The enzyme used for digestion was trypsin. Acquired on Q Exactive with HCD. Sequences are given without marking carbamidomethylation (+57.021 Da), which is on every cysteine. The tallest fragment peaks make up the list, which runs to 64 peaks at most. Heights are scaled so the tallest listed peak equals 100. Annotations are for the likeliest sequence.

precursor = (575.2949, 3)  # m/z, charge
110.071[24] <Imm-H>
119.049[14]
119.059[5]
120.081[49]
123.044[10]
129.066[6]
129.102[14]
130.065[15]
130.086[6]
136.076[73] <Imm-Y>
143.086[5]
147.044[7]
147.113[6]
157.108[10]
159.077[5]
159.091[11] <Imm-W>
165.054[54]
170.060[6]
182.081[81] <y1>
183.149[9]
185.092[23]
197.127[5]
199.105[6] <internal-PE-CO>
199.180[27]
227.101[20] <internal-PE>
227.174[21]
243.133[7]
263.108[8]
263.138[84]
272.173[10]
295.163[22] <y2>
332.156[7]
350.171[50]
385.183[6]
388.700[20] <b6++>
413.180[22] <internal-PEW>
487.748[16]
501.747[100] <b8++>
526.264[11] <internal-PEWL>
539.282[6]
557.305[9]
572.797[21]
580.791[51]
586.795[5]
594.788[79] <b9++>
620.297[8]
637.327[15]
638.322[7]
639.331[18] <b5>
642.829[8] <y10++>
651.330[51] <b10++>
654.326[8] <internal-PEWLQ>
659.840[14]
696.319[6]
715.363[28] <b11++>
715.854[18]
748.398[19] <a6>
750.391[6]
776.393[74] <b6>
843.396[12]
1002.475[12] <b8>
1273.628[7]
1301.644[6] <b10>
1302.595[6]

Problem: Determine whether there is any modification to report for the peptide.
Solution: No modifications to list.

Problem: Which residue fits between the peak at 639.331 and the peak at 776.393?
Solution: The distance between the peaks is 137.062, which fits the residue mass of histidine (H), 137.059.

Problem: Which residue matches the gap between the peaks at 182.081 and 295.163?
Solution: The two peaks differ by 113.082; this matches leucine or isoleucine (L/I), residue mass 113.084.

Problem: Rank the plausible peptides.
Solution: RWPAQHPEWLQLY [99%]

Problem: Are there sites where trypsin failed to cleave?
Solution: Number missed: 1, directly after R1.